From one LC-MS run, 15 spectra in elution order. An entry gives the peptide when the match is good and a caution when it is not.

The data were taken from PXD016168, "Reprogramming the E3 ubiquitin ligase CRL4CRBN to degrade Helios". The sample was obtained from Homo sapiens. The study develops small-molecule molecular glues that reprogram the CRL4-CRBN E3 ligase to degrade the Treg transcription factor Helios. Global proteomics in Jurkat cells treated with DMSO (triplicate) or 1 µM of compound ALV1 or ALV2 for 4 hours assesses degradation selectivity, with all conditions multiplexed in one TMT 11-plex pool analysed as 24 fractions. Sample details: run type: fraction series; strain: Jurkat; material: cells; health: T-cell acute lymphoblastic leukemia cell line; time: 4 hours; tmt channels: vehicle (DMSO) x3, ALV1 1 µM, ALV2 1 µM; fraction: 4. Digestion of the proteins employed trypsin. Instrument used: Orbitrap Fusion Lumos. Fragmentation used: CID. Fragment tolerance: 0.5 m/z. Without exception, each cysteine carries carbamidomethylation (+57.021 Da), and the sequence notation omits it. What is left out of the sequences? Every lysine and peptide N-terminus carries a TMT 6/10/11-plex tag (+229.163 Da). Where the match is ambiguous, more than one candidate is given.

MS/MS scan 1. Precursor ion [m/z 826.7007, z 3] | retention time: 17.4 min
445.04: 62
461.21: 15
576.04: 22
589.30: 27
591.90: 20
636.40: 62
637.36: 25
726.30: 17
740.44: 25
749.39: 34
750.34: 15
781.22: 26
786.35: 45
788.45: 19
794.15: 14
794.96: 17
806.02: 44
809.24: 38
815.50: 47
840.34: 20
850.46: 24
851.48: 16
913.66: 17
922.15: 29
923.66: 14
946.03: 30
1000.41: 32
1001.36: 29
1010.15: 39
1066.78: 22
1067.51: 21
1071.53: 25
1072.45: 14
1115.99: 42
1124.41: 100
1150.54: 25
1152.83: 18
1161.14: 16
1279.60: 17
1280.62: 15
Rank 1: QYDLTGNEEQACNHQNN[Deamidated]GR (good); else QYDLTGNEEQACNHQN[Deamidated]NGR (speculative)
The fragments leave the site open.
Fragment assignments for the first candidate:
445.04: 62 = ?
461.21: 15 = y4
576.04: 22 = ?
589.30: 27 = y5
591.90: 20 = ?
636.40: 62 = b3
637.36: 25 = b3+i
726.30: 17 = y6
740.44: 25 = ?
749.39: 34 = b4
750.34: 15 = b4+i
781.22: 26 = ?
786.35: 45 = y13^2
788.45: 19 = ?
794.15: 14 = ?
794.96: 17 = ?
806.02: 44 = y14-H2O^2
809.24: 38 = ?
815.50: 47 = ?
840.34: 20 = y7
850.46: 24 = b5
851.48: 16 = b5+i
913.66: 17 = ?
922.15: 29 = y16^2
923.66: 14 = ?
946.03: 30 = ?
1000.41: 32 = y8
1001.36: 29 = ?
1010.15: 39 = ?
1066.78: 22 = b16^2
1067.51: 21 = ?
1071.53: 25 = y9
1072.45: 14 = y9+i
1115.99: 42 = ?
1124.41: 100 = b17^2
1150.54: 25 = b8
1152.83: 18 = b18^2
1161.14: 16 = ?
1279.60: 17 = b9
1280.62: 15 = b9+i

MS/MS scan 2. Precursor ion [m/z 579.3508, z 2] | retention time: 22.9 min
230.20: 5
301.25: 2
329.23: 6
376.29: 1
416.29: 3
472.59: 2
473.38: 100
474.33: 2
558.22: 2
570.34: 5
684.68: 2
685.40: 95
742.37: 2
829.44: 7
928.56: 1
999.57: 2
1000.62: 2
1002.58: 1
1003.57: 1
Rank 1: VSGPDPK (firm)
Fragment assignments:
230.20: 5 = ?
301.25: 2 = a1
329.23: 6 = b1
376.29: 1 = y1
416.29: 3 = b2
472.59: 2 = ?
473.38: 100 = y2 or b3
474.33: 2 = ?
558.22: 2 = ?
570.34: 5 = ?
684.68: 2 = ?
685.40: 95 = y4
742.37: 2 = y5
829.44: 7 = y6
928.56: 1 = ?
999.57: 2 = ?
1000.62: 2 = ?
1002.58: 1 = ?
1003.57: 1 = ?

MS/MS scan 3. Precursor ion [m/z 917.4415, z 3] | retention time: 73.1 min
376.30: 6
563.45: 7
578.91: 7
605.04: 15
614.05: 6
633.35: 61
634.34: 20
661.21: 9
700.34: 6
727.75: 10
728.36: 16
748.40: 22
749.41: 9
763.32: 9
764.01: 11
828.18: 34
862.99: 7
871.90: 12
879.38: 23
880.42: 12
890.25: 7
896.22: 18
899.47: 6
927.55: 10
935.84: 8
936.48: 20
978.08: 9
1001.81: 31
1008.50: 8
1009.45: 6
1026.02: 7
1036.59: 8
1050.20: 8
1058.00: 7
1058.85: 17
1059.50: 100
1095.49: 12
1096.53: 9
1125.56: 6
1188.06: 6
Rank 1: IEHDGSTGVTIDAESEMDPCK with an M+1 precursor (firm)
Fragment assignments:
376.30: 6 = y1
563.45: 7 = b9^2
578.91: 7 = ?
605.04: 15 = b10-H2O^2
614.05: 6 = b10^2
633.35: 61 = y3
634.34: 20 = y3+i
661.21: 9 = ?
700.34: 6 = ?
727.75: 10 = ?
728.36: 16 = b12^2
748.40: 22 = y4
749.41: 9 = y4+i
763.32: 9 = b13^2 or b5-H2O
764.01: 11 = ?
828.18: 34 = b14^2
862.99: 7 = ?
871.90: 12 = b15^2
879.38: 23 = y5
880.42: 12 = y5+i
890.25: 7 = ?
896.22: 18 = ?
899.47: 6 = ?
927.55: 10 = ?
935.84: 8 = b16^2
936.48: 20 = ?
978.08: 9 = ?
1001.81: 31 = b17^2
1008.50: 8 = ?
1009.45: 6 = ?
1026.02: 7 = ?
1036.59: 8 = ?
1050.20: 8 = b18-H2O^2
1058.00: 7 = ?
1058.85: 17 = b18^2
1059.50: 100 = ?
1095.49: 12 = y7
1096.53: 9 = y7+i
1125.56: 6 = b9
1188.06: 6 = ?

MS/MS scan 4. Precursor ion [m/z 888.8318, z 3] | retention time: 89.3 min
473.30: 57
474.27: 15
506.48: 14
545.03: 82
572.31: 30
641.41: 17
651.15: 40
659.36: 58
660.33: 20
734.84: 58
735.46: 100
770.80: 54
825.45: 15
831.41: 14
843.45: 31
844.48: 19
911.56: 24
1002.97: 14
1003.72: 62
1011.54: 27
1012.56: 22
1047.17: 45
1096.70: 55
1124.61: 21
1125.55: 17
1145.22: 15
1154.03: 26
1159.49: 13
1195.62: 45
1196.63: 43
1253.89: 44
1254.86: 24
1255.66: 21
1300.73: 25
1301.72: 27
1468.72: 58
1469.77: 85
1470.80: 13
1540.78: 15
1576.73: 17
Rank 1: QDVSPSPALAPAPDSVEQLRK with an M+1 precursor (good); else QDVSPSPALAPAPDSVEQ[Deamidated]LRK (speculative)
A deamidated peptide is hard to tell from a heavier isotope of the unmodified one.
Fragment assignments for the first candidate:
473.30: 57 = b2
474.27: 15 = b2+i
506.48: 14 = b8^2
545.03: 82 = y7^2
572.31: 30 = b3
641.41: 17 = b4-H2O
651.15: 40 = y9^2
659.36: 58 = b4
660.33: 20 = b4+i
734.84: 58 = y11^2
735.46: 100 = ?
770.80: 54 = y12^2
825.45: 15 = b6-H2O
831.41: 14 = ?
843.45: 31 = b6
844.48: 19 = b6+i
911.56: 24 = ?
1002.97: 14 = y17^2
1003.72: 62 = ?
1011.54: 27 = b8
1012.56: 22 = b8+i
1047.17: 45 = ?
1096.70: 55 = ?
1124.61: 21 = b9
1125.55: 17 = b9+i
1145.22: 15 = ?
1154.03: 26 = y20^2
1159.49: 13 = ?
1195.62: 45 = b10
1196.63: 43 = ?
1253.89: 44 = ?
1254.86: 24 = ?
1255.66: 21 = ?
1300.73: 25 = y9
1301.72: 27 = ?
1468.72: 58 = y11
1469.77: 85 = ?
1470.80: 13 = ?
1540.78: 15 = ?
1576.73: 17 = ?

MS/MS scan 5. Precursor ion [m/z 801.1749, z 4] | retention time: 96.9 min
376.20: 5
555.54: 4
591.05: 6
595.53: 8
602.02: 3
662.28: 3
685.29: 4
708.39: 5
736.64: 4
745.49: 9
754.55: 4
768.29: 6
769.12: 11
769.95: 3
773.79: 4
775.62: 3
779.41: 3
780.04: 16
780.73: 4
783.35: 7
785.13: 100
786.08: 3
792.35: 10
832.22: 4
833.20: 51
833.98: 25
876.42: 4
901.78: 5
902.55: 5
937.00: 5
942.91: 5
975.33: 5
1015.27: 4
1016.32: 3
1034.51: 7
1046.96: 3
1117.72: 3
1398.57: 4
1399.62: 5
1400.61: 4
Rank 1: SVMTGEQM[Oxidation]AAFHPSSTPNPLERPIK with an M+2 precursor (tentative); else SVM[Oxidation]TGEQMAAFHPSSTPNPLERPIK with an M+2 precursor (speculative)
The fragments leave the site open.
Fragment assignments for the first candidate:
376.20: 5 = y1
555.54: 4 = ?
591.05: 6 = ?
595.53: 8 = ?
602.02: 3 = ?
662.28: 3 = ?
685.29: 4 = ?
708.39: 5 = ?
736.64: 4 = ?
745.49: 9 = ?
754.55: 4 = ?
768.29: 6 = b12^2
769.12: 11 = ?
769.95: 3 = ?
773.79: 4 = ?
775.62: 3 = ?
779.41: 3 = ?
780.04: 16 = ?
780.73: 4 = ?
783.35: 7 = ?
785.13: 100 = ?
786.08: 3 = ?
792.35: 10 = ?
832.22: 4 = ?
833.20: 51 = y13^2
833.98: 25 = ?
876.42: 4 = ?
901.78: 5 = y14^2
902.55: 5 = ?
937.00: 5 = ?
942.91: 5 = ?
975.33: 5 = y15^2
1015.27: 4 = ?
1016.32: 3 = ?
1034.51: 7 = ?
1046.96: 3 = ?
1117.72: 3 = ?
1398.57: 4 = b11
1399.62: 5 = ?
1400.61: 4 = ?

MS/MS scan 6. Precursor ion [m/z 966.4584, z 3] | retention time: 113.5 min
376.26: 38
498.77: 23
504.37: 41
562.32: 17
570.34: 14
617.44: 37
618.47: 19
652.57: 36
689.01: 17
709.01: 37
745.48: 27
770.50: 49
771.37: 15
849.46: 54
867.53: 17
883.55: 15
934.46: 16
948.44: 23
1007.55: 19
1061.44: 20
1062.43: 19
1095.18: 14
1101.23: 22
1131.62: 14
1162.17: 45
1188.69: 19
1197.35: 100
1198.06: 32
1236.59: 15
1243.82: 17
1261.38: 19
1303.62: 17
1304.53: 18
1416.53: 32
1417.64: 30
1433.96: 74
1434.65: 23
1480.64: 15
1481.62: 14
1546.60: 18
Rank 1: EPNAECMNQIEDNDDFQLQK with an M+1 precursor (good)
Fragment assignments:
376.26: 38 = y1
498.77: 23 = ?
504.37: 41 = y2
562.32: 17 = ?
570.34: 14 = b3
617.44: 37 = y3
618.47: 19 = y3+i
652.57: 36 = ?
689.01: 17 = ?
709.01: 37 = b10^2
745.48: 27 = y4
770.50: 49 = b5
771.37: 15 = b5+i
849.46: 54 = ?
867.53: 17 = ?
883.55: 15 = ?
934.46: 16 = ?
948.44: 23 = ?
1007.55: 19 = y6
1061.44: 20 = b7
1062.43: 19 = ?
1095.18: 14 = ?
1101.23: 22 = ?
1131.62: 14 = b17-H2O^2
1162.17: 45 = ?
1188.69: 19 = ?
1197.35: 100 = b18^2
1198.06: 32 = ?
1236.59: 15 = y8
1243.82: 17 = ?
1261.38: 19 = ?
1303.62: 17 = b9
1304.53: 18 = ?
1416.53: 32 = b10
1417.64: 30 = b10+i
1433.96: 74 = ?
1434.65: 23 = ?
1480.64: 15 = y10
1481.62: 14 = y10+i
1546.60: 18 = ?

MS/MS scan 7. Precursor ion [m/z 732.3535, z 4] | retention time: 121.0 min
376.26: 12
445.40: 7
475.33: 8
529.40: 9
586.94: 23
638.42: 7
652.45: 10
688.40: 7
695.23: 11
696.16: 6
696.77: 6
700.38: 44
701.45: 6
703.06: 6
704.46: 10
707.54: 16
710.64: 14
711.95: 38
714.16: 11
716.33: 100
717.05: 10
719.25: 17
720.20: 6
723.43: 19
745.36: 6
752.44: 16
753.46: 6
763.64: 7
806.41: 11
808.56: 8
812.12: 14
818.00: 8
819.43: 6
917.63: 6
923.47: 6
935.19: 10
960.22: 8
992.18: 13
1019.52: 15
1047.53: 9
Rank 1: AMTWSHNDMWM[Oxidation]LTADHGGYVK with an M+1 precursor (good); else AMTWSHNDM[Oxidation]WMLTADHGGYVK with an M+1 precursor (speculative)
The fragments leave the site open.
Fragment assignments for the first candidate:
376.26: 12 = y1
445.40: 7 = y6^2
475.33: 8 = y2
529.40: 9 = b7^2
586.94: 23 = b8^2
638.42: 7 = y3
652.45: 10 = b9^2
688.40: 7 = ?
695.23: 11 = ?
696.16: 6 = ?
696.77: 6 = ?
700.38: 44 = ?
701.45: 6 = ?
703.06: 6 = ?
704.46: 10 = ?
707.54: 16 = y16^3
710.64: 14 = ?
711.95: 38 = ?
714.16: 11 = ?
716.33: 100 = ?
717.05: 10 = ?
719.25: 17 = b4 or y11^2
720.20: 6 = ?
723.43: 19 = ?
745.36: 6 = b10^2
752.44: 16 = y5
753.46: 6 = y5+i
763.64: 7 = ?
806.41: 11 = b5
808.56: 8 = ?
812.12: 14 = y12^2
818.00: 8 = ?
819.43: 6 = ?
917.63: 6 = ?
923.47: 6 = ?
935.19: 10 = y14^2
960.22: 8 = ?
992.18: 13 = y15^2
1019.52: 15 = ?
1047.53: 9 = ?

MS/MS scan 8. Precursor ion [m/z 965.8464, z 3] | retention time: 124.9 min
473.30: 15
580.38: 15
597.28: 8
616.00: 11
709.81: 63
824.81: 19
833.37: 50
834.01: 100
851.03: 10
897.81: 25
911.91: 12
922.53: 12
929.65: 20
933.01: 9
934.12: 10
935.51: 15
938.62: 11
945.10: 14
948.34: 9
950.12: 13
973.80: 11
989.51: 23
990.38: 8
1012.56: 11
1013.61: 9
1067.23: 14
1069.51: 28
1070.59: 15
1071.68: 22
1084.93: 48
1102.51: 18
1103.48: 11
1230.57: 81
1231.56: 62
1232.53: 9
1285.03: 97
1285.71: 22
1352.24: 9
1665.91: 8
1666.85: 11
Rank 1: EEETEAAIGAPPTATEGPETKPVL (good)
Fragment assignments:
473.30: 15 = ?
580.38: 15 = b9^2
597.28: 8 = ?
616.00: 11 = b10^2
709.81: 63 = ?
824.81: 19 = ?
833.37: 50 = y14^2
834.01: 100 = ?
851.03: 10 = ?
897.81: 25 = y16^2
911.91: 12 = ?
922.53: 12 = ?
929.65: 20 = ?
933.01: 9 = ?
934.12: 10 = ?
935.51: 15 = ?
938.62: 11 = ?
945.10: 14 = y17-H2O^2
948.34: 9 = ?
950.12: 13 = ?
973.80: 11 = ?
989.51: 23 = b7 or y18^2
990.38: 8 = ?
1012.56: 11 = y7
1013.61: 9 = y7+i
1067.23: 14 = ?
1069.51: 28 = y8
1070.59: 15 = y8+i
1071.68: 22 = ?
1084.93: 48 = ?
1102.51: 18 = b8
1103.48: 11 = b8+i
1230.57: 81 = b10
1231.56: 62 = b10+i
1232.53: 9 = ?
1285.03: 97 = b21^2
1285.71: 22 = ?
1352.24: 9 = ?
1665.91: 8 = y14
1666.85: 11 = ?

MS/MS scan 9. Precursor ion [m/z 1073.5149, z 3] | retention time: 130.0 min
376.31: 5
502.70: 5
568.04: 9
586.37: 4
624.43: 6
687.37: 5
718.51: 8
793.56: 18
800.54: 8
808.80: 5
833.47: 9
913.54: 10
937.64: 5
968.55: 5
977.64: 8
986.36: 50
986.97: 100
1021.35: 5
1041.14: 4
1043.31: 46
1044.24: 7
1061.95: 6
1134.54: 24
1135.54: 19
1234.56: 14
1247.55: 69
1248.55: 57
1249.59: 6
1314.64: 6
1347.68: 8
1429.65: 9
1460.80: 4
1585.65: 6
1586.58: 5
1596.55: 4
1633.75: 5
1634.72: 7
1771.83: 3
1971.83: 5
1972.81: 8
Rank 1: DSGSDTASAIIPSTTPSVDSDDES[Phospho]VVK (tentative); else DSGSDTASAIIPSTTPSVDS[Phospho]DDESVVK (speculative); else DSGSDTASAIIPSTTPS[Phospho]VDSDDESVVK (speculative)
The fragments leave the site open.
Fragment assignments for the first candidate:
376.31: 5 = y1
502.70: 5 = ?
568.04: 9 = b10^2
586.37: 4 = ?
624.43: 6 = b11^2
687.37: 5 = ?
718.51: 8 = ?
793.56: 18 = y12^2
800.54: 8 = ?
808.80: 5 = ?
833.47: 9 = ?
913.54: 10 = ?
937.64: 5 = ?
968.55: 5 = y6-NH3
977.64: 8 = y16-H2O^2
986.36: 50 = y16^2
986.97: 100 = ?
1021.35: 5 = b9
1041.14: 4 = parent-H3PO4^3
1043.31: 46 = y17^2
1044.24: 7 = ?
1061.95: 6 = ?
1134.54: 24 = b10
1135.54: 19 = b10+i
1234.56: 14 = ?
1247.55: 69 = b11
1248.55: 57 = b11+i
1249.59: 6 = ?
1314.64: 6 = ?
1347.68: 8 = ?
1429.65: 9 = y26-NH3^2
1460.80: 4 = ?
1585.65: 6 = y12
1586.58: 5 = y12+i
1596.55: 4 = ?
1633.75: 5 = b15
1634.72: 7 = ?
1771.83: 3 = ?
1971.83: 5 = y16
1972.81: 8 = ?

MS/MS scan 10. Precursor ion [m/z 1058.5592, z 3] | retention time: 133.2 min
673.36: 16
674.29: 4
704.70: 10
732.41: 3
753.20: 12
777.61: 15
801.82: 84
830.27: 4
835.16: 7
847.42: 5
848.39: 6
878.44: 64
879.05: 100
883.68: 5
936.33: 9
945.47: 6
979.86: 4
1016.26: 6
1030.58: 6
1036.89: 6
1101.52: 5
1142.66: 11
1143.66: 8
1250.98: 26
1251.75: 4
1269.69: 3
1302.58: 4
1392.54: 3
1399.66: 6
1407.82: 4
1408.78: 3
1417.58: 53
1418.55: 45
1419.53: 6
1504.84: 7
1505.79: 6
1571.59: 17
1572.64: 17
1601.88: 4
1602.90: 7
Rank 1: CPSVPTTENSDPGPPPPAPTLVINEK with an M+1 precursor (fair); else CPSVPTTENSDPGPPPPAPTLVIN[Deamidated]EK (speculative)
A deamidated peptide is hard to tell from a heavier isotope of the unmodified one.
Fragment assignments for the first candidate:
673.36: 16 = b4
674.29: 4 = b4+i
704.70: 10 = y11^2
732.41: 3 = y4
753.20: 12 = y12^2
777.61: 15 = b13-H2O^2
801.82: 84 = y13^2
830.27: 4 = ?
835.16: 7 = ?
847.42: 5 = ?
848.39: 6 = ?
878.44: 64 = y15^2
879.05: 100 = ?
883.68: 5 = ?
936.33: 9 = y16^2
945.47: 6 = ?
979.86: 4 = ?
1016.26: 6 = ?
1030.58: 6 = ?
1036.89: 6 = ?
1101.52: 5 = b8
1142.66: 11 = y8
1143.66: 8 = y8+i
1250.98: 26 = y22^2
1251.75: 4 = ?
1269.69: 3 = ?
1302.58: 4 = b10
1392.54: 3 = ?
1399.66: 6 = ?
1407.82: 4 = y11
1408.78: 3 = y11+i
1417.58: 53 = b11
1418.55: 45 = b11+i
1419.53: 6 = ?
1504.84: 7 = y12
1505.79: 6 = y12+i
1571.59: 17 = b13
1572.64: 17 = b13+i
1601.88: 4 = y13
1602.90: 7 = ?

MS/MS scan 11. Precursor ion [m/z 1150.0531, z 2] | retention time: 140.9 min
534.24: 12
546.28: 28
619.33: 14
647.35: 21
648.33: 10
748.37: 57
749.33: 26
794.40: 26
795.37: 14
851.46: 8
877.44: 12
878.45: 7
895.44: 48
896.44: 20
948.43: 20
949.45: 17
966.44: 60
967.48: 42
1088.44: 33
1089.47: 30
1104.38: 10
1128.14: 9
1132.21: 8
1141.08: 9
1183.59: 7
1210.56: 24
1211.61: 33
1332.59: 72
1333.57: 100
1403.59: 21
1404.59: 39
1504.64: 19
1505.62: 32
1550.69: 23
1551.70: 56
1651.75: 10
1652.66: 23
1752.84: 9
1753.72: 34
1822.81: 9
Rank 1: SCGLFTAPFPQDSDELER with an M+1 precursor (good)
Fragment assignments:
534.24: 12 = b3
546.28: 28 = y4
619.33: 14 = a4
647.35: 21 = b4
648.33: 10 = b4+i
748.37: 57 = y6
749.33: 26 = y6+i
794.40: 26 = b5
795.37: 14 = b5+i
851.46: 8 = ?
877.44: 12 = b6-H2O
878.45: 7 = ?
895.44: 48 = b6
896.44: 20 = b6+i
948.43: 20 = b7-H2O
949.45: 17 = ?
966.44: 60 = b7
967.48: 42 = b7+i
1088.44: 33 = y9
1089.47: 30 = ?
1104.38: 10 = ?
1128.14: 9 = ?
1132.21: 8 = ?
1141.08: 9 = ?
1183.59: 7 = ?
1210.56: 24 = b9
1211.61: 33 = ?
1332.59: 72 = y11
1333.57: 100 = ?
1403.59: 21 = y12
1404.59: 39 = ?
1504.64: 19 = y13
1505.62: 32 = ?
1550.69: 23 = b12
1551.70: 56 = ?
1651.75: 10 = y14
1652.66: 23 = ?
1752.84: 9 = b14
1753.72: 34 = ?
1822.81: 9 = ?

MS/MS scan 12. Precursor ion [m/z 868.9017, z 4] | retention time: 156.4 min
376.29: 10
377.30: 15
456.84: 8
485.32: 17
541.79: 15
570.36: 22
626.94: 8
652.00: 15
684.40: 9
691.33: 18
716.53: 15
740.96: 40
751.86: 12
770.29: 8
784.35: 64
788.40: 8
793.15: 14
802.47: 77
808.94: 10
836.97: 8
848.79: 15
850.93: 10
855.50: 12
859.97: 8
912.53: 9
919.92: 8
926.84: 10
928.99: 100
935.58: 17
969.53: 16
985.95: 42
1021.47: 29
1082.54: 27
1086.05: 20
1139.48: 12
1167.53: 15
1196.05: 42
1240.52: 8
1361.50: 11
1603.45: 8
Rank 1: FPPLGGGGGIGYEANPGVPPATM[Oxidation]SGSM[Dioxidation]MGSDMR (speculative); else FPPLGGGGGIGYEANPGVPPATM[Dioxidation]SGSMMGSDM[Oxidation]R (speculative); else FPPLGGGGGIGYEANPGVPPATMSGSM[Dioxidation]M[Oxidation]GSDMR (speculative); else FPPLGGGGGIGYEANPGVPPATMSGSM[Dioxidation]MGSDM[Oxidation]R (speculative)
The fragments leave the site open.
Fragment assignments for the first candidate:
376.29: 10 = ?
377.30: 15 = b1
456.84: 8 = b8^2
485.32: 17 = b9^2
541.79: 15 = b10^2
570.36: 22 = b11^2
626.94: 8 = ?
652.00: 15 = b12^2
684.40: 9 = b4
691.33: 18 = ?
716.53: 15 = b13^2
740.96: 40 = ?
751.86: 12 = b14^2
770.29: 8 = ?
784.35: 64 = ?
788.40: 8 = ?
793.15: 14 = ?
802.47: 77 = y15^2
808.94: 10 = b15^2
836.97: 8 = ?
848.79: 15 = ?
850.93: 10 = ?
855.50: 12 = b7
859.97: 8 = ?
912.53: 9 = b8
919.92: 8 = y18-H2O^2
926.84: 10 = ?
928.99: 100 = y18^2
935.58: 17 = b18^2
969.53: 16 = b9
985.95: 42 = y19^2
1021.47: 29 = y20^2
1082.54: 27 = b10
1086.05: 20 = y21^2
1139.48: 12 = b11
1167.53: 15 = y22^2
1196.05: 42 = y23^2
1240.52: 8 = ?
1361.50: 11 = ?
1603.45: 8 = y15

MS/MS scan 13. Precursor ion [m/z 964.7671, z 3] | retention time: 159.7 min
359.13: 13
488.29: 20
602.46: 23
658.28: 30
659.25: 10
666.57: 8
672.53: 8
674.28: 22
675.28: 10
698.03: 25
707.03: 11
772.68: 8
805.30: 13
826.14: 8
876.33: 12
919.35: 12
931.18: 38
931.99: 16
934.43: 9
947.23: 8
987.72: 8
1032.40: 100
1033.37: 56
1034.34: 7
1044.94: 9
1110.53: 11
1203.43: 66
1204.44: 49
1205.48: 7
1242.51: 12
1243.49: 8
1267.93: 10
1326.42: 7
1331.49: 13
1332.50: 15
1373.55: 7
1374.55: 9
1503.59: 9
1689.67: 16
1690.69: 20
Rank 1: EES[Phospho]TYLPLTSMQPTEAMGEEPSR (fair); else EEST[Phospho]YLPLTSMQPTEAMGEEPSR (speculative)
The fragments leave the site open.
Fragment assignments for the first candidate:
359.13: 13 = y3 or b1
488.29: 20 = y4 or b2
602.46: 23 = y11^2
658.28: 30 = b4-H3PO4
659.25: 10 = b4-H3PO4+i
666.57: 8 = y12^2
672.53: 8 = b9^2
674.28: 22 = y6
675.28: 10 = y6+i
698.03: 25 = ?
707.03: 11 = ?
772.68: 8 = ?
805.30: 13 = y7
826.14: 8 = y15^2
876.33: 12 = y8
919.35: 12 = b5
931.18: 38 = y17^2
931.99: 16 = ?
934.43: 9 = b6-H3PO4
947.23: 8 = ?
987.72: 8 = y18^2
1032.40: 100 = b6
1033.37: 56 = b6+i
1034.34: 7 = ?
1044.94: 9 = b16^2
1110.53: 11 = ?
1203.43: 66 = y11 or y21^2
1204.44: 49 = ?
1205.48: 7 = ?
1242.51: 12 = b8
1243.49: 8 = b8+i
1267.93: 10 = y22^2 or b20^2
1326.42: 7 = ?
1331.49: 13 = y12
1332.50: 15 = ?
1373.55: 7 = ?
1374.55: 9 = ?
1503.59: 9 = ?
1689.67: 16 = b12
1690.69: 20 = b12+i

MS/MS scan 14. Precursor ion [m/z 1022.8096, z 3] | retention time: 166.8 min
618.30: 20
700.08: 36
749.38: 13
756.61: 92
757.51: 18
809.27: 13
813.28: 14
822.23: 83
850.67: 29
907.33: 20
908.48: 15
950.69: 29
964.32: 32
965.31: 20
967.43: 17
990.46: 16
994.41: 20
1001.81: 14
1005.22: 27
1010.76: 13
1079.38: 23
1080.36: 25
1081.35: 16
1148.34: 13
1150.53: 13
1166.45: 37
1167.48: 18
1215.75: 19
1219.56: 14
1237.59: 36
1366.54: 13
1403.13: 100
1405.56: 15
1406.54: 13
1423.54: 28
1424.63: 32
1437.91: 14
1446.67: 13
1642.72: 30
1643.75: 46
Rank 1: MMSTESANSFTLIGEASDGGTMENLSR with an M+1 precursor (firm)
Fragment assignments:
618.30: 20 = y5
700.08: 36 = ?
749.38: 13 = y6
756.61: 92 = ?
757.51: 18 = ?
809.27: 13 = b5
813.28: 14 = ?
822.23: 83 = b13^2
850.67: 29 = b14^2
907.33: 20 = y8
908.48: 15 = ?
950.69: 29 = b16^2
964.32: 32 = y9
965.31: 20 = y9+i
967.43: 17 = b7
990.46: 16 = ?
994.41: 20 = b17^2
1001.81: 14 = ?
1005.22: 27 = ?
1010.76: 13 = ?
1079.38: 23 = y10
1080.36: 25 = b19^2
1081.35: 16 = ?
1148.34: 13 = ?
1150.53: 13 = ?
1166.45: 37 = y11
1167.48: 18 = y11+i
1215.75: 19 = b22-H2O^2
1219.56: 14 = y12-H2O
1237.59: 36 = y12
1366.54: 13 = y13
1403.13: 100 = b25^2
1405.56: 15 = y14-H2O
1406.54: 13 = y14-H2O+i
1423.54: 28 = y14
1424.63: 32 = ?
1437.91: 14 = ?
1446.67: 13 = ?
1642.72: 30 = b13
1643.75: 46 = ?

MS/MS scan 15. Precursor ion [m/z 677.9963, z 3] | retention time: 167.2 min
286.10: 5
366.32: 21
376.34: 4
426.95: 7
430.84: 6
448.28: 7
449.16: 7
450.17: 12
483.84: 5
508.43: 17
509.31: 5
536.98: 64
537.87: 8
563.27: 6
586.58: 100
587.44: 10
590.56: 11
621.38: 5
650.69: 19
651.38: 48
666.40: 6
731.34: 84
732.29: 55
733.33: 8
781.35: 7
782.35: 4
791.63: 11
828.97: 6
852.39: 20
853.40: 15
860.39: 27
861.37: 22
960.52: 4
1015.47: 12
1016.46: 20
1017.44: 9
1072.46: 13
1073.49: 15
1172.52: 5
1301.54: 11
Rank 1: CFLMAYGVEPALCDR with an M+1 precursor (firm)
Fragment assignments:
286.10: 5 = ?
366.32: 21 = y6^2
376.34: 4 = ?
426.95: 7 = ?
430.84: 6 = y7^2
448.28: 7 = ?
449.16: 7 = ?
450.17: 12 = y3
483.84: 5 = ?
508.43: 17 = b6^2 or y9^2
509.31: 5 = ?
536.98: 64 = b7^2
537.87: 8 = ?
563.27: 6 = y4
586.58: 100 = b8^2
587.44: 10 = ?
590.56: 11 = y10^2
621.38: 5 = ?
650.69: 19 = b9^2
651.38: 48 = ?
666.40: 6 = ?
731.34: 84 = y6
732.29: 55 = ?
733.33: 8 = ?
781.35: 7 = b4
782.35: 4 = ?
791.63: 11 = b12^2
828.97: 6 = ?
852.39: 20 = b5
853.40: 15 = ?
860.39: 27 = y7
861.37: 22 = ?
960.52: 4 = ?
1015.47: 12 = b6
1016.46: 20 = y9
1017.44: 9 = y9+i
1072.46: 13 = b7
1073.49: 15 = ?
1172.52: 5 = ?
1301.54: 11 = ?